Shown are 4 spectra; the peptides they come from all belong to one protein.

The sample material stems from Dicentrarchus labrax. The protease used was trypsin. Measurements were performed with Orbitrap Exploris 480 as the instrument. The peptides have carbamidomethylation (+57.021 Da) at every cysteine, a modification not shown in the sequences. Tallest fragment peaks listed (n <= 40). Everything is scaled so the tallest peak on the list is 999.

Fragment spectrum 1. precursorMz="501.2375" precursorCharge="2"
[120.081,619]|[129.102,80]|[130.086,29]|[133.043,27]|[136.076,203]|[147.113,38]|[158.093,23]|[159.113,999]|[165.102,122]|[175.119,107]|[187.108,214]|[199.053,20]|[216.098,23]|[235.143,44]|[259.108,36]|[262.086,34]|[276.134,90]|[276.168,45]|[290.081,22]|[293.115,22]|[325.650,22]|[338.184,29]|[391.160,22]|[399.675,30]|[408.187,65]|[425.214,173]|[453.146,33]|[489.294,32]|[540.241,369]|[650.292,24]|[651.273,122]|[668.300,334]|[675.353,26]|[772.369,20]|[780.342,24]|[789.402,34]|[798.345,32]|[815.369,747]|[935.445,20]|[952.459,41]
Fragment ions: y1+ +R (175.119); y2+ +Y (338.184); y3+ +S (425.214); y4+ +D (540.241); y5+ +Q (668.300); y6+ +F (815.369); y6++ (408.187); b2+ +SV (187.108); y1-NH3+ (158.093); y5-H2O+ (650.292); y5-NH3+ (651.273); y5-H2O++ (325.650); y6-NH3+ (798.345); y6-NH3++ (399.675); a2+ (159.113); internal FQ (276.134); internal FQD (391.160); imm F (120.081); imm Y (136.076)
Leading candidate: SVFQDSYR 99%
Likely interfering peptide: CEYVYNGEWRK, charge 3, m/z 501.89; its peaks: y1+ (147.113); b2+ (290.081); b3+ (453.146); y3+ (489.294); y5+ (675.353); y6+ (789.402); y7+ (952.459)

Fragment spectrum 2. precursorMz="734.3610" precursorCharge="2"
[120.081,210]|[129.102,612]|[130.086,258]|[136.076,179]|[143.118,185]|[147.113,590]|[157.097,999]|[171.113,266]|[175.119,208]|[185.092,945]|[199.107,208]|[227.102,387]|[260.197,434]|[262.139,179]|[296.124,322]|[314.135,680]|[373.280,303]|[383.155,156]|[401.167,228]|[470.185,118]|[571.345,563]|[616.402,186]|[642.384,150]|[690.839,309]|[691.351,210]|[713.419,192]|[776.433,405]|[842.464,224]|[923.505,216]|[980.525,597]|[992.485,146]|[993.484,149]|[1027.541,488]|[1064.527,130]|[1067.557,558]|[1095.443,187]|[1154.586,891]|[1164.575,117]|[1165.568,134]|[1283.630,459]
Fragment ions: y1+ +K (147.113); y2+ +L (260.197); y3+ +I (373.280); y6+ +SGV (616.402); y7+ +C (776.433); y8+ +F (923.505); y9+ +G (980.525); y10+ +S (1067.557); y11+ +S (1154.586); y12+ +E (1283.630); y13++ +P (690.839); b2+ +SP (185.092); b3+ +E (314.135); b4+ +S (401.167); b11+ (1095.443); y1-H2O+ (129.102); y1-NH3+ (130.086); b3-H2O+ (296.124); b4-H2O+ (383.155); b5-H2O+ (470.185); a2+ (157.097); internal PE-CO (199.107); internal PE (227.102); imm F (120.081)
Leading candidate: SPESSGFCSGVILK 99%
Likely interfering peptide: VATGLGQEAAPLVDK, charge 2, m/z 734.90; its peaks: b2+ (171.113); y2+ (262.139); y5+ (571.345); y6+ (642.384); y7+ (713.419); y8+ (842.464); y10+ (1027.541)

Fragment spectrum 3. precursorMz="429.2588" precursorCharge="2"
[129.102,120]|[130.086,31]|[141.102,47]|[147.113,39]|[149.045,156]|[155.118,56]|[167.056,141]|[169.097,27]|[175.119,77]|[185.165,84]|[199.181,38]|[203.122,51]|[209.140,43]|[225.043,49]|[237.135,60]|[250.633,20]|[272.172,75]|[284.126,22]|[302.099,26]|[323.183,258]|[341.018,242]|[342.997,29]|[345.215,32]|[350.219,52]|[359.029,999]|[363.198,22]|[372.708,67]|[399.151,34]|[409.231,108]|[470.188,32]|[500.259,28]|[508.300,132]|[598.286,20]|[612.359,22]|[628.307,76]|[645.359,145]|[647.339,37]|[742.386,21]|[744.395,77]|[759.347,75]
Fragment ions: y1+ +R (175.119); y2+ +P (272.172); y3+ +H (409.231); y4+ +V (508.300); y5+ +H (645.359); y5++ (323.183); b3+ +IVH (350.219); a2+ (185.165)
Leading candidate: IVHVHPR 99%

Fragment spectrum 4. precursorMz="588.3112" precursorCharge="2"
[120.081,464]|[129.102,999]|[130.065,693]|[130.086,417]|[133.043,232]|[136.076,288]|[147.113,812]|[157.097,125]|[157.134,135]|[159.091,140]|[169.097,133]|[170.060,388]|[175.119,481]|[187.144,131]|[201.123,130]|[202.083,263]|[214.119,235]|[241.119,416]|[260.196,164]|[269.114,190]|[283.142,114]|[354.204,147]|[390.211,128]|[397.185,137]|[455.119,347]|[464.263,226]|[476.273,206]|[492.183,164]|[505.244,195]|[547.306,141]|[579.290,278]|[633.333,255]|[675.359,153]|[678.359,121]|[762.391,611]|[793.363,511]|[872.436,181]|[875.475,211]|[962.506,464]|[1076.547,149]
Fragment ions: y1+ +R (175.119); y5+ (675.359); y6+ +S (762.391); y7+ +L (875.475); y8+ +S (962.506); y9+ +N (1076.547); b2+ +VN (214.119); b3-H2O+ (283.142); imm W (159.091)
Leading candidate: VNSLSQWSVR 99%

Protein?
Protein Z, vitamin K-dependent plasma glycoprotein a (proza, A0A8C4GXA1).

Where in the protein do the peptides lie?
SVFQDSYR (69-76), VNSLSQWSVR (176-185), SPESSGFCSGVILK (212-225), IVHVHPR (264-270).

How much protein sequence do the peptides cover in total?
In residues: 39 of 424, or 9%.